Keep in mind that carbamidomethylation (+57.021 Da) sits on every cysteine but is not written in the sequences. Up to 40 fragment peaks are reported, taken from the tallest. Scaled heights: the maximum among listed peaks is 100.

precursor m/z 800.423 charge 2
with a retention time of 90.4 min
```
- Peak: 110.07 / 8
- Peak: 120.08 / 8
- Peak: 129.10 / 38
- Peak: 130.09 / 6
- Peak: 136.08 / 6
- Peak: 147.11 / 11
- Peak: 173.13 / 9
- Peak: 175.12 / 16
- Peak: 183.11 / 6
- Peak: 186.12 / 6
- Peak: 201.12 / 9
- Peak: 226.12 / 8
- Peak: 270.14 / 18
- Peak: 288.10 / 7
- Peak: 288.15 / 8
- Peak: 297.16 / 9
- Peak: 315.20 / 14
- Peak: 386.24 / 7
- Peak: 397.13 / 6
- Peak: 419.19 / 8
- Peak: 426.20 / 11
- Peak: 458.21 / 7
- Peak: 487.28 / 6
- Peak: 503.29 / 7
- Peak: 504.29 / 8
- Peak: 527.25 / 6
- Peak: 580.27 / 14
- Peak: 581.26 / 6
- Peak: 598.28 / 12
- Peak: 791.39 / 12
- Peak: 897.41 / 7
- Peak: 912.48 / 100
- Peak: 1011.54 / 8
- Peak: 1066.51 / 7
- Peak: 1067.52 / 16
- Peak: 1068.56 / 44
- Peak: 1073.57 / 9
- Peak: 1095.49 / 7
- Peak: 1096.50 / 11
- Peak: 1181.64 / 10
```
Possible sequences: {"LSSMLGVPAQETAPAK": "confident"}
Elemental formula: C69H118N18O23S
Calculated monoisotopic mass: 1598.8338 Da
Matched intensity: 66%
Bonds covered: 10 of 15
Fragment ions:
129.10,y1-H2O
130.09,y1-NH3
147.11,y1
173.13,a2
183.11,b2-H2O
201.12,b2
270.14,b3-H2O
288.15,b3
297.16,internal-PAQ
315.20,y3
386.24,y4
419.19,b4
426.20,internal-PAQE
487.28,y5
527.25,internal-PAQET
598.28,internal-PAQETA
912.48,y9
1011.54,y10
1068.56,y11
1181.64,y12

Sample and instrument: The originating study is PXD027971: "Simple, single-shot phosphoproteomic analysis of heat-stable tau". Species listed for the study: Macaca mulatta and Rattus norvegicus. Heat-stable (boiled, high salt, beta-mercaptoethanol) brain lysate; DTT or TCEP reduction, iodoacetamide alkylation, trypsin digestion, C18 desalting; total or TiO2-enriched phosphopeptides; nanoAcquity C18 140 min gradient, Q Exactive Plus, top-20 DDA HCD. Conditions of this sample: material: dorsolateral prefrontal cortex; time: 28.6 years of age; age group: aged; extract: heat-stable fraction, total lysate (unenriched). Proteolysis: trypsin.